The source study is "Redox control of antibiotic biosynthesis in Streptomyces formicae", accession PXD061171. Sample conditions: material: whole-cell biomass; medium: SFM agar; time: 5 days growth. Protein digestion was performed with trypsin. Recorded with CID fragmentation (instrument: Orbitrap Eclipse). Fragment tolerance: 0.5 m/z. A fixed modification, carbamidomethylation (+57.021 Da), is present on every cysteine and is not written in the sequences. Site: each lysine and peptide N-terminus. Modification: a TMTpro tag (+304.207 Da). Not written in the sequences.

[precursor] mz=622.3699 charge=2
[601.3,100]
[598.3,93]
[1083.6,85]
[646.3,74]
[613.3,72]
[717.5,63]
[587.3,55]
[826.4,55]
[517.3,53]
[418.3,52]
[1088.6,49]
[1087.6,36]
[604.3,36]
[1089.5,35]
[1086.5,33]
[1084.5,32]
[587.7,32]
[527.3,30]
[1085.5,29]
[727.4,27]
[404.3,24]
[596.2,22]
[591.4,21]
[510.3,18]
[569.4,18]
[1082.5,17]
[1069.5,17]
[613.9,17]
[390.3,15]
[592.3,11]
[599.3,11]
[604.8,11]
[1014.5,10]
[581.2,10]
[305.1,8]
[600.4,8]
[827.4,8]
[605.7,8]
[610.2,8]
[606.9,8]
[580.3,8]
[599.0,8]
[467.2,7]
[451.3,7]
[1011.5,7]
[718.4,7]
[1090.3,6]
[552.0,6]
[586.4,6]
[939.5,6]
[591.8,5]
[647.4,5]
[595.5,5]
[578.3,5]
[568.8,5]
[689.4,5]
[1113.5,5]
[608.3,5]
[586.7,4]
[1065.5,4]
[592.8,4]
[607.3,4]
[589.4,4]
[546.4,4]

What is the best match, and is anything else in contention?
- LVEAPPGTR (prob. 99%)

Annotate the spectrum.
{"a1": 390.3, "b1": 418.3, "y5-NH3": 510.3, "b2": 517.3, "y5": 527.3, "y6-H2O": 580.3, "y6-NH3": 581.2, "y6": 598.3, "precursor-H2O²⁺": 613.3, "b3": 646.3, "b3 13C": 647.4, "a4": 689.4, "b4": 717.5, "b4 13C": 718.4, "y7": 727.4, "y8": 826.4, "y8 13C": 827.4, "b8": 1069.5}

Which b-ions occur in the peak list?
b1, b2, b3, b4 and b8.

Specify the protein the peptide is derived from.
Extracellular small neutral protease (KY5_0090c, A0A291Q0S3), residues 74 to 82.

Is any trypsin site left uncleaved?
Missed cleavages: none.